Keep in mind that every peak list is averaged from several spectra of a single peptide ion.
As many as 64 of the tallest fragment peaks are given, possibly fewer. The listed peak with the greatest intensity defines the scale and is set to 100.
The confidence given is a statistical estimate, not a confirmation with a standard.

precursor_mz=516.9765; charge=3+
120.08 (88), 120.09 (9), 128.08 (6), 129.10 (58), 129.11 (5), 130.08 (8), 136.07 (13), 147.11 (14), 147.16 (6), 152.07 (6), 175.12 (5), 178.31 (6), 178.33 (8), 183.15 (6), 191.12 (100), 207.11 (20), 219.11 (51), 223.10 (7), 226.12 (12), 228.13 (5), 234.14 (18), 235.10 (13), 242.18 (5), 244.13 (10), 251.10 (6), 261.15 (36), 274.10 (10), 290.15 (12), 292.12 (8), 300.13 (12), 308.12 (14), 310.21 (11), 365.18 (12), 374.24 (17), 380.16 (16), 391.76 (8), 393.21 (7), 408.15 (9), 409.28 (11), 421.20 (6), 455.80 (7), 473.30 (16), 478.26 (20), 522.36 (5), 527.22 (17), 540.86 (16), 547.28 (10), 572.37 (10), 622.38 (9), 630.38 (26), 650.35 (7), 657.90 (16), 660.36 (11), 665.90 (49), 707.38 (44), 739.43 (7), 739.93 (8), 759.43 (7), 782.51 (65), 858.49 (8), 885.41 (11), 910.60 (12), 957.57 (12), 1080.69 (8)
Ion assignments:
120.08: imm F
129.10: y1-18
130.08: y1-17
136.07: imm Y
147.11: y1
191.12: a2
219.11: b2
223.10: int AY(ox)-28
228.13: int IN
242.18: int LK
244.13: y2-17
251.10: int AY(ox)
261.15: y2
290.15: b3
308.12: int AY(ox)G
310.21: int PIV
374.24: y3
391.76: y7^2
409.28: int PIVV
421.20: int AY(ox)GL
455.80: y8^2
473.30: y4
478.26: int Y(ox)GLK
522.36: int PIVVI
540.86: y10^2
572.37: y5
630.38: y11^2
665.90: y12^2
739.43: y13^2
739.93: y13^2+i
782.51: y7
910.60: y8
1080.69: y10
Shortlist:
1. AFAY(ox)GLKPIVVINK, high, 99%
Formula: C75H121N17O18; Bonds covered: 11 of 13

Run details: Species: Escherichia coli. Fragmentation was done with HCD.